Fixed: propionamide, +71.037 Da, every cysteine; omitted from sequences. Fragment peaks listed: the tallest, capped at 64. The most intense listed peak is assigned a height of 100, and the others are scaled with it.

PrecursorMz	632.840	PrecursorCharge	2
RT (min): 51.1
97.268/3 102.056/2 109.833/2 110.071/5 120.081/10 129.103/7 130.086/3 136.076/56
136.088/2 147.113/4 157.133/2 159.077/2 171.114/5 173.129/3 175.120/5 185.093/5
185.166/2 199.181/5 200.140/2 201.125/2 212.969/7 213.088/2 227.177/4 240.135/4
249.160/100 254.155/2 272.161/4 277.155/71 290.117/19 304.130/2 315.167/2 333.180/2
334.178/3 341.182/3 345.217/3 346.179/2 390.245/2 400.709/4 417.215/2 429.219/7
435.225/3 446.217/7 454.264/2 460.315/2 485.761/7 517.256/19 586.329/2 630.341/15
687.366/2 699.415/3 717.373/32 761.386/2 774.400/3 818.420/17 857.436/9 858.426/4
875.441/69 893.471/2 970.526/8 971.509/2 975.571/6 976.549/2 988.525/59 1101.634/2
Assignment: YLLGTSLARPC
Reliability: 99%
Modified residues: only the fixed ones; Chemical formula: C56H93N15O16S; Calculated monoisotopic mass: 1263.6645 Da; Matched intensity: 80%; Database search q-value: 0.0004; Neutral mass: 1263.665 Da
Peak assignments: 136.076 = imm(Y); 159.077 = internal-GT; 171.114 = internal-LG; 173.129 = internal-SL-28; 199.181 = internal-LL-28; 201.125 = internal-SL; 227.177 = internal-LL; 249.160 = a2; 272.161 = internal-LGT; 277.155 = b2; 290.117 = y2; 400.709 = y7-18^2; 429.219 = y8-18^2; 446.217 = y3; 485.761 = y9-18^2; 517.256 = y4; 630.341 = y5; 717.373 = y6; 818.420 = y7; 857.436 = y8-18; 875.441 = y8; 971.509 = y9-17; 975.571 = b9; 988.525 = y9

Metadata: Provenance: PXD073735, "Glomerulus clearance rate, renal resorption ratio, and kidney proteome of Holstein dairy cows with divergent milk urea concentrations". The sample material stems from Bos taurus. Sample details: strain: German Holstein; material: kidney cortex and medulla; medium: total mixed ration, 15% crude protein. Proteins were digested with trypsin. Acquisition instrument: Q Exactive HF.